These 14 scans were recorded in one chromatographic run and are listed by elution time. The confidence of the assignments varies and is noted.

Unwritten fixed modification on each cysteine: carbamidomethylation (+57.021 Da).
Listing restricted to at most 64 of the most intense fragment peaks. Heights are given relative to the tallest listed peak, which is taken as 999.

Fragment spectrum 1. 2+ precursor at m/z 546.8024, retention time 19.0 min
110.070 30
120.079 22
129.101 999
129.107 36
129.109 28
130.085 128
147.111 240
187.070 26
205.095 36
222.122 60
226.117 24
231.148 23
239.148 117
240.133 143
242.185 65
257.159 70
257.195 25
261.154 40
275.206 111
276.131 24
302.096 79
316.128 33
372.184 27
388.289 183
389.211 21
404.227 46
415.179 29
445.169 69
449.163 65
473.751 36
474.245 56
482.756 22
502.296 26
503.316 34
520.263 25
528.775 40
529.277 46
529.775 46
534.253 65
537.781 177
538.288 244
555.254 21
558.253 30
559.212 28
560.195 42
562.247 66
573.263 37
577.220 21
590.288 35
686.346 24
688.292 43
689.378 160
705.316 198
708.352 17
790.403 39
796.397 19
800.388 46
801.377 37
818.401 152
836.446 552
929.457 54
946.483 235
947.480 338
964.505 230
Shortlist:
1) KLGSADIFNK (speculative)
Assigned peaks: [(120.079, "imm(F)"), (129.101, "y1-H2O"), (130.085, "y1-NH3"), (147.111, "y1"), (242.185, "b2"), (261.154, "y2"), (473.751, "b9²⁺"), (474.245, "y9-NH3²⁺"), (482.756, "y9²⁺"), (538.288, "prec-NH3²⁺"), (929.457, "b9-NH3"), (946.483, "b9"), (947.480, "y9-NH3"), (964.505, "y9")]

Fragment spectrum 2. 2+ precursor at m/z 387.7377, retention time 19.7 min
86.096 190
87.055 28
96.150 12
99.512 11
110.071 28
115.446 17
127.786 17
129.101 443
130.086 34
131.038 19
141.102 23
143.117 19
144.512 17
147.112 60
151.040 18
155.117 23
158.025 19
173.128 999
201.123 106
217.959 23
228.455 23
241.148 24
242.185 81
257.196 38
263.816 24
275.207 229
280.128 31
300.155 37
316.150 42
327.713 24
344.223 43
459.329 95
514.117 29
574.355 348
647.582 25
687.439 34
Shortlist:
1) SLDAIKK (good)
Mods: none | Protein: ABC transporter related (Fjoh_2404, A5FH90) | Species: Flavobacterium johnsoniae | Order not shown by the fragments: A4-I5
Assigned peaks: [(86.096, "imm(L/I)"), (129.101, "y1-H2O"), (130.086, "y1-NH3"), (147.112, "y1"), (173.128, "a2"), (201.123, "b2"), (242.185, "int. IK"), (257.196, "y2-H2O"), (275.207, "y2"), (300.155, "int. LDA"), (316.150, "b3"), (344.223, "y6²⁺"), (459.329, "y4"), (574.355, "y5"), (687.439, "y6")]

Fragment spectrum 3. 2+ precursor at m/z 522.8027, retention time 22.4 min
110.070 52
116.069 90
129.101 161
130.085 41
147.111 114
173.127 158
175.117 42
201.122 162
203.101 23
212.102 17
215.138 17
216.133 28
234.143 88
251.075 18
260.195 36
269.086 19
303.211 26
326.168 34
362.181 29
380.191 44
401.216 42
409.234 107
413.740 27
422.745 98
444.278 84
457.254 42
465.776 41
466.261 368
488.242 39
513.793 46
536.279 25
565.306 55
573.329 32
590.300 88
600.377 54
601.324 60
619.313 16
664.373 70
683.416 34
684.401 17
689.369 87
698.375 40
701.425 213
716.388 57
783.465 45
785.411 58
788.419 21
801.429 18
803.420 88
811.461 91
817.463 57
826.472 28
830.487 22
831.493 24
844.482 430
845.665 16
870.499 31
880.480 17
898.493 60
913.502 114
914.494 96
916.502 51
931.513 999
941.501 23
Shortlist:
1) KVLANDGISK (tentative)
Assigned peaks: [(129.101, "y1-H2O"), (130.085, "y1-NH3"), (147.111, "y1"), (216.133, "y2-H2O"), (234.143, "y2"), (513.793, "prec-H2O²⁺"), (698.375, "b7"), (783.465, "a8"), (811.461, "b8"), (870.499, "a9"), (880.480, "b9-H2O"), (898.493, "b9"), (916.502, "y9")]
Looks chimeric with: ELHVFDRK, 2+, precursor 522.28. Ions: y2 303.211, b3 380.191, y4 565.306, y5 664.373, y6 801.429

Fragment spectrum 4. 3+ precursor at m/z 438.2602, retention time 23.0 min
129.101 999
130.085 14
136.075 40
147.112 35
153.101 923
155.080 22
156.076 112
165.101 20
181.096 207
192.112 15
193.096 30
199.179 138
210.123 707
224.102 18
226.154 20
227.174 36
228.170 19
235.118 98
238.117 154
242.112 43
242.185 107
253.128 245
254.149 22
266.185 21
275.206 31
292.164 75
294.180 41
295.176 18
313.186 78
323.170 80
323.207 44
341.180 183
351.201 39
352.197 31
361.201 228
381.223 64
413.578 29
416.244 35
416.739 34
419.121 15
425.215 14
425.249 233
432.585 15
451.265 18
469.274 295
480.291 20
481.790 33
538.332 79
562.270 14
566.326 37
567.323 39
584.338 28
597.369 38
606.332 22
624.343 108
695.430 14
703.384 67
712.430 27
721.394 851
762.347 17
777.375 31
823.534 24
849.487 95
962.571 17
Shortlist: none found

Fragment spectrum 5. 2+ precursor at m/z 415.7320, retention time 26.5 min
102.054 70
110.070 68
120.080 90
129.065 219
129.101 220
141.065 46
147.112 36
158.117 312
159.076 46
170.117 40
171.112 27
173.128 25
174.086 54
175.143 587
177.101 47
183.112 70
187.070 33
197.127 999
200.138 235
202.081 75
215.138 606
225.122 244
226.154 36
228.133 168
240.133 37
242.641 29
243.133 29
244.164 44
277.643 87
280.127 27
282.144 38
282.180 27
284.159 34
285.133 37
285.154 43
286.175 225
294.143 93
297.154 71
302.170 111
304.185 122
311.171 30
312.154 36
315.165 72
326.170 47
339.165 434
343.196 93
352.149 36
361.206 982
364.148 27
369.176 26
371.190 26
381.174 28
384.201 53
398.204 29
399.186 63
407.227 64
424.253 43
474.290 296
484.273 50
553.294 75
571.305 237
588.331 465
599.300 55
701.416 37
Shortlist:
1) ELNVVEK (tentative)
Assigned peaks: [(102.054, "a1"), (129.101, "y1-H2O"), (147.112, "y1"), (215.138, "a2"), (225.122, "b2-H2O"), (243.133, "b2"), (339.165, "b3-H2O"), (474.290, "y4"), (571.305, "y5-NH3"), (588.331, "y5"), (701.416, "y6")]

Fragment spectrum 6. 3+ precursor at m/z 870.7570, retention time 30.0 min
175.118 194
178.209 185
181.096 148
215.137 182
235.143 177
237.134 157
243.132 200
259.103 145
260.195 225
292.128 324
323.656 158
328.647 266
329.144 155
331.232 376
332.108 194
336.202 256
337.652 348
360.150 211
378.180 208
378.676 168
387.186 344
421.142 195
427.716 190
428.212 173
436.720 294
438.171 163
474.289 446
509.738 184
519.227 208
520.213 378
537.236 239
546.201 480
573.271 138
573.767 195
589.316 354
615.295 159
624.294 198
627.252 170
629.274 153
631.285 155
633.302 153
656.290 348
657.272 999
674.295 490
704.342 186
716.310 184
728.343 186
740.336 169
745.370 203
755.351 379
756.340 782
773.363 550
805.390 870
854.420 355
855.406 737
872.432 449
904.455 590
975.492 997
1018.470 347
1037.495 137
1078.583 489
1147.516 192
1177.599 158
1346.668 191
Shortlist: no reliable match

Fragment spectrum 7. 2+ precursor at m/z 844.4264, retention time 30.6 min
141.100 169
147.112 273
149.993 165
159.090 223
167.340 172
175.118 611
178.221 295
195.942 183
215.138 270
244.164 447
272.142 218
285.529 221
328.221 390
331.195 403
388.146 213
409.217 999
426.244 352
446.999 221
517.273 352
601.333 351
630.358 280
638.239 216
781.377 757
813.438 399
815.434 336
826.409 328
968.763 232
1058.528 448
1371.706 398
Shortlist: unidentified

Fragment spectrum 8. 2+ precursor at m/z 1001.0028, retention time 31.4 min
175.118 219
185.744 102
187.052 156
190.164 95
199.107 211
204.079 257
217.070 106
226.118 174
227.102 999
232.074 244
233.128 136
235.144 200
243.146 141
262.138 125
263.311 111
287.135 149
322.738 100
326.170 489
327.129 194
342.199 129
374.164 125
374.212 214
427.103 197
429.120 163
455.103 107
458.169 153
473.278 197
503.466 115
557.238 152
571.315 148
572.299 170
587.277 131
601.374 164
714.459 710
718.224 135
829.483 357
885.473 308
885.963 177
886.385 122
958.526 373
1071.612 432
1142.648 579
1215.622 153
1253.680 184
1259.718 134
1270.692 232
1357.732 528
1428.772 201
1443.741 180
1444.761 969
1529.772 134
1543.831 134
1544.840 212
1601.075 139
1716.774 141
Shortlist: unidentified

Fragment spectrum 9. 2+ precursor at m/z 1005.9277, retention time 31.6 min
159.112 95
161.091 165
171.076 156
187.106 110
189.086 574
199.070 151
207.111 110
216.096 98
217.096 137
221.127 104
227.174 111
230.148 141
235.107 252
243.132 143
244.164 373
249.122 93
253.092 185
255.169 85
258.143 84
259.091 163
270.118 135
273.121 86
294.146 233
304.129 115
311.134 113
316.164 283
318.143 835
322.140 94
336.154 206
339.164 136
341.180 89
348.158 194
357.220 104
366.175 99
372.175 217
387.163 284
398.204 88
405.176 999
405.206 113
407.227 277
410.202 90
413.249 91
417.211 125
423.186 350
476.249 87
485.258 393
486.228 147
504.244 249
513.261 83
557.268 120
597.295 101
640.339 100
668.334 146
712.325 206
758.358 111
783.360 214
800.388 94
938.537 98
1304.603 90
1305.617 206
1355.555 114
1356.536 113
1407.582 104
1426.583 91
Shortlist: none found

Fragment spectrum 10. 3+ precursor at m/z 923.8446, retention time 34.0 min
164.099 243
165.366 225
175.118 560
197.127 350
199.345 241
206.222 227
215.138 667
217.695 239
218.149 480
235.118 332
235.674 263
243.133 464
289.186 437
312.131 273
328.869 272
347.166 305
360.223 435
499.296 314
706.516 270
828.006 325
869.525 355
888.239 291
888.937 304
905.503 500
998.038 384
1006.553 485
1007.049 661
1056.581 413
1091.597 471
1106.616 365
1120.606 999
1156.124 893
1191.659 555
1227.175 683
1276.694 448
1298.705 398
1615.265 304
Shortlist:
1) EILASYGVRVQRGIVANNAVEAVAAAK (good)
Mods: none | Protein: Succinate--CoA ligase [ADP-forming] subunit beta (sucC, A5FHX8) | Species: Flavobacterium johnsoniae | Order not shown by the fragments: E1-I2, L3-A19, V20-E21, A26-K27
Assigned peaks: [(215.138, "a2"), (218.149, "y2"), (243.133, "b2"), (289.186, "y3"), (360.223, "y4"), (905.503, "b17-NH3²⁺"), (998.038, "b19-NH3²⁺"), (1006.553, "b19²⁺"), (1007.049, "b19²⁺ M+1"), (1120.606, "b21²⁺"), (1156.124, "b22²⁺"), (1276.694, "b25²⁺")]

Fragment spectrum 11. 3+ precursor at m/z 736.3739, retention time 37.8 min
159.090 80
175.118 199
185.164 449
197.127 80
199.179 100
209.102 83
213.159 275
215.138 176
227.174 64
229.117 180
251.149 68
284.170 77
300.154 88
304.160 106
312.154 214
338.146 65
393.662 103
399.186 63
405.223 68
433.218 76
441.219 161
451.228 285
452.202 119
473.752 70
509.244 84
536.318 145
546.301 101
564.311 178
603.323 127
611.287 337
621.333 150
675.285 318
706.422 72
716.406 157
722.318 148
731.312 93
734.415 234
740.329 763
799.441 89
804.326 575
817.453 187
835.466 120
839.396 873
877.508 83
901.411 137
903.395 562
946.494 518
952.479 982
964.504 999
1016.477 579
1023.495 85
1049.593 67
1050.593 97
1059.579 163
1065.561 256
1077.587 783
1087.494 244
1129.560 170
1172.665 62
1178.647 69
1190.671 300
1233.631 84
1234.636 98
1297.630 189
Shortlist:
1) VIVEASPVDPIWGIGM(ox)AGDHK (fair)
Assigned peaks: [(159.090, "imm(W)"), (185.164, "a2"), (213.159, "b2"), (284.170, "y2"), (509.244, "y5-H2O"), (731.312, "y7"), (839.396, "y16-H2O²⁺"), (901.411, "y9"), (1023.495, "y10-CH4SO"), (1087.494, "y10"), (1233.631, "y12-CH4SO"), (1234.636, "y12-CH4SO M+1"), (1297.630, "y12")]
Looks chimeric with: EIAHLGLTELILVESM(ox)HER, 3+, precursor 736.05. Ions: y1 175.118, y2 304.160, y3 441.219, b4 451.228, b5 564.311, b6 621.333, y5 675.285, b7 734.415, y6 804.326, b8 835.466, y7 903.395, b9 964.504, y8 1016.477, b10 1077.587, y9 1129.560, b11 1190.671

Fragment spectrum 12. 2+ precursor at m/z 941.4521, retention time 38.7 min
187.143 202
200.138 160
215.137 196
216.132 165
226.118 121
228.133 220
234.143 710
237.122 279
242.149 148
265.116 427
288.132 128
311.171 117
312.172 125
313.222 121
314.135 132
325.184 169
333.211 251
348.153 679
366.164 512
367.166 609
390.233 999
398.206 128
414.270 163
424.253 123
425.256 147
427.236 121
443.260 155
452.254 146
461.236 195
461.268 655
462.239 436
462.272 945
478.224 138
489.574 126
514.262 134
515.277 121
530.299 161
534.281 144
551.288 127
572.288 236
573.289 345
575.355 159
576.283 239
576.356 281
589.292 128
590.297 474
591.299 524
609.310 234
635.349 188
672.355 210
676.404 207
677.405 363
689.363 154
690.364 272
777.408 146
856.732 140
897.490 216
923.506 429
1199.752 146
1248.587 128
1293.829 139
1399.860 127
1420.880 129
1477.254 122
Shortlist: unidentified

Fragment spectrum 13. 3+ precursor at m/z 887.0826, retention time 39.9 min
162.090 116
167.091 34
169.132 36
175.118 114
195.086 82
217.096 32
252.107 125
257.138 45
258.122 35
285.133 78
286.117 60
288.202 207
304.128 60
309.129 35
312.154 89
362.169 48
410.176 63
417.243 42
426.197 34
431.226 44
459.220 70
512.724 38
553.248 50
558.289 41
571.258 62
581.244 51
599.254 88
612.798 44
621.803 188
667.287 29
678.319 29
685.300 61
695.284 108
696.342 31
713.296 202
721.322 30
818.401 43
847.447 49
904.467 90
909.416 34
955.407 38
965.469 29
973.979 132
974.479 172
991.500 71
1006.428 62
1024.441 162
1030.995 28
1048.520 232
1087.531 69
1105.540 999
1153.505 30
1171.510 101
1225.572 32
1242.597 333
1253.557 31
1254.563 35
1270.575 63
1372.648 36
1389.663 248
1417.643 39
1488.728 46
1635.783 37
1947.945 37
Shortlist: not identified

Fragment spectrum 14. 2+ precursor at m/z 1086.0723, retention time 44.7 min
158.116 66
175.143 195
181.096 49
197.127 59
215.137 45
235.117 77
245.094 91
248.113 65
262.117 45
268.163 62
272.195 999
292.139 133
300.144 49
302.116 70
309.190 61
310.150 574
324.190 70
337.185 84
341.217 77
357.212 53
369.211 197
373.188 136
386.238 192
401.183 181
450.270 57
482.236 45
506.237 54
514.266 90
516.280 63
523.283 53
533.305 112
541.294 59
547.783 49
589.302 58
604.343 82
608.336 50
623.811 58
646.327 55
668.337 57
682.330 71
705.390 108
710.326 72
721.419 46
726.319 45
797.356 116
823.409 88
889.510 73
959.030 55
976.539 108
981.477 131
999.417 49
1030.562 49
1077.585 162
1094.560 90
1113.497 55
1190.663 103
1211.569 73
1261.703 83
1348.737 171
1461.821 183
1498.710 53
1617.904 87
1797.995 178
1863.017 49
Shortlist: not identified

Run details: The sample was taken from Flavobacterium johnsoniae UW101. Sample details: strain: UW101; material: soluble fraction; extract: SDS-PAGE gel bands, trypsin digest. Protease used: trypsin. Instrument of acquisition: Orbitrap Fusion Lumos.